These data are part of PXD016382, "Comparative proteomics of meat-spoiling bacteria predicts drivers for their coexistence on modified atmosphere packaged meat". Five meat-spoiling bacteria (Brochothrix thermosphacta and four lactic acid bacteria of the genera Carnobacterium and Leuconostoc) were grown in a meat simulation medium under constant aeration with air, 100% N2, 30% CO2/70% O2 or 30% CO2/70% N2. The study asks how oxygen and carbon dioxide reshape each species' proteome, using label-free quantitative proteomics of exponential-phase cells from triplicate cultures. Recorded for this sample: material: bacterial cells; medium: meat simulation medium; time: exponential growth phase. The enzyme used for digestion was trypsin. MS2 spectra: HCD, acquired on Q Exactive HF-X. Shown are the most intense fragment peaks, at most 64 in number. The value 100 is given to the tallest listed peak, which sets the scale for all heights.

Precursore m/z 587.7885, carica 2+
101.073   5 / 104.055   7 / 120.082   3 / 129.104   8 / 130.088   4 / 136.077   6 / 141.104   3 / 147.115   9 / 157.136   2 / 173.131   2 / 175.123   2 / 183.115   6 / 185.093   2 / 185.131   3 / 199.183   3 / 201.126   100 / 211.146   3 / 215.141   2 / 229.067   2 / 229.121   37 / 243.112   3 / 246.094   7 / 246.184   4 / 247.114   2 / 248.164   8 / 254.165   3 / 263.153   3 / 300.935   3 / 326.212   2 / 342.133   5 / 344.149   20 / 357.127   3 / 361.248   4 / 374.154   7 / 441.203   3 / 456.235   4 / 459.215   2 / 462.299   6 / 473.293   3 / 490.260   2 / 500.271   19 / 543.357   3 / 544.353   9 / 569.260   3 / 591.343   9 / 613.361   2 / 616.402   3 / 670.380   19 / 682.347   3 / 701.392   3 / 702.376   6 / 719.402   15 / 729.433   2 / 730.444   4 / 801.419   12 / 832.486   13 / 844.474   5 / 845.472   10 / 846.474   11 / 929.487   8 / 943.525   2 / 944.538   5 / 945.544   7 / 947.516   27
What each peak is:
247.114	y2
500.271	y4
613.361	y5
670.380	y6
801.419	y7
929.487	y8
246.094	b2
374.154	b3
229.067	b2-NH3
357.127	b3-NH3
101.073	immonium Q
104.055	immonium M
Top candidate: MNQMGLPRPM
Assignment confidence: 99%
Chemical formula: C48H83N15O13S3 | Calculated monoisotopic mass: 1173.5457 Da | Cleavages seen: 6 of 9 | Neutral mass: 1173.562 Da | Specificity: one end was not made by the enzyme | Stretches of unproven order: M1-N2, P7-R8, P9-M10